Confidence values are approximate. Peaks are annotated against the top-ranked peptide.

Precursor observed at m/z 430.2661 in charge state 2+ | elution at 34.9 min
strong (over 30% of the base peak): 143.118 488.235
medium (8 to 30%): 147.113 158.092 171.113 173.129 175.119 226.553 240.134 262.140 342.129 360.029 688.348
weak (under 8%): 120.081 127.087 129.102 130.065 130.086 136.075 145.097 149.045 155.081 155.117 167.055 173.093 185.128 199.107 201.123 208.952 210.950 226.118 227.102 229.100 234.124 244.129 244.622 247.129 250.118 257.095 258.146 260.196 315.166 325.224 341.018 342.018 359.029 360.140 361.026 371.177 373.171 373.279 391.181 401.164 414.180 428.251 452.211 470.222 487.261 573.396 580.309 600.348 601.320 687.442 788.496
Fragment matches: 147.113 [y1], 260.196 [y2], 373.279 [y3], 573.396 [y5], 687.442 [y6], 788.496 [y7], 173.093 [b2], 129.102 [y1-H2O], 130.086 [y1-NH3], 155.081 [b2-H2O], 470.222 [b5-NH3], 145.097 [a2]
ID: ATNSILIK 85%
Calculated mass: 858.5175 Da; Explained intensity: 10%; Cleavages seen: 6 of 7; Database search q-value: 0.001; Protein match: Enolase (eno, A0ABX5QSN3); Position in protein: 333-340; Order not shown by the fragments: S4-I5

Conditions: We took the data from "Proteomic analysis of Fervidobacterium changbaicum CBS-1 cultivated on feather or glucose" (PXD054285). Sample from Fervidobacterium changbaicum. Bead-beating protein extraction, short SDS-PAGE migration, single band excision, cysteine alkylation, trypsin digestion; Exploris 480 data-dependent acquisition, label-free spectral counting. Sample details: strain: CBS-1; genome: CP026721. Enzyme: trypsin. Acquisition was done on Orbitrap Exploris 480.